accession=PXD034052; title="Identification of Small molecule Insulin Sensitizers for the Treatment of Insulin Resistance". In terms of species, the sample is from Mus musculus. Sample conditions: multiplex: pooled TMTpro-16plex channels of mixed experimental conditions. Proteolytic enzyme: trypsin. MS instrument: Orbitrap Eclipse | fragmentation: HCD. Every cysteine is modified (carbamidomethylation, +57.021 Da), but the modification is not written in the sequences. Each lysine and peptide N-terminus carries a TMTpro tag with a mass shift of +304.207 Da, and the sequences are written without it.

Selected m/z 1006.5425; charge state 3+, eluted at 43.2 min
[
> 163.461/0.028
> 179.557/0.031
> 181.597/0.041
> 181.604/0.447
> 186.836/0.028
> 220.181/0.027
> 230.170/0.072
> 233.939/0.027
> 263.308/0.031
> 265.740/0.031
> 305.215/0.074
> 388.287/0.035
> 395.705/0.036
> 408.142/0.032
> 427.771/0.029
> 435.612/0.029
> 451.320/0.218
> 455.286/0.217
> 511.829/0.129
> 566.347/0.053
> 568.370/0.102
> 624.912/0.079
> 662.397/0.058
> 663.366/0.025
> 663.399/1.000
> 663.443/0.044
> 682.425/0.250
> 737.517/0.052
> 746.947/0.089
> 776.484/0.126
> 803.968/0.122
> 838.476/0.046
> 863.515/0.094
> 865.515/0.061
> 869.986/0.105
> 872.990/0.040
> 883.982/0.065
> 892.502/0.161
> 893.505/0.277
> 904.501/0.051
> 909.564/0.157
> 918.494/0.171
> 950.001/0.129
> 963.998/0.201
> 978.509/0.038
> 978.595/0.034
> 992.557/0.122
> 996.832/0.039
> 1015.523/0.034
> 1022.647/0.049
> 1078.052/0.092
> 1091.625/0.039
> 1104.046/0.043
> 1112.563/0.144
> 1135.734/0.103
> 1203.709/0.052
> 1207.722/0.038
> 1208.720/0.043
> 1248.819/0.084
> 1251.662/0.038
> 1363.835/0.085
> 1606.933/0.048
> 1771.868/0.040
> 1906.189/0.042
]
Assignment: KGDILLDENCCVESLPDK
Conf.: firm
Next best: none close
Modifications: only the fixed ones
Molecular formula: C111[13C]21H220N26[15N]6O42S2
Precursor mass error: +0.9 ppm
Backbone bonds with an ion: 16 of 17
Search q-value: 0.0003
Protein match: Switch-associated protein 70 (Swap70, Q6A028)
Location: 251-268
Protein's organism: Mus musculus
Measured neutral mass: 3016.606 Da
Residues whose order the peaks leave open: G2-D3
Ion assignments: 305.215 tag ion, 451.320 y1, 455.286 b3^2, 511.829 b4^2, 566.347 y2, 568.370 b5^2, 624.912 b6^2, 663.399 y3, 682.425 b7^2, 737.517 b1, 746.947 b8^2, 776.484 y4, 803.968 b9^2, 863.515 y5, 883.982 b10^2, 909.564 b3, 963.998 b11^2, 992.557 y6, 1022.647 b4, 1078.052 b13^2, 1091.625 y7, 1135.734 b5, 1248.819 b6, 1251.662 y8, 1363.835 b7, 1606.933 b9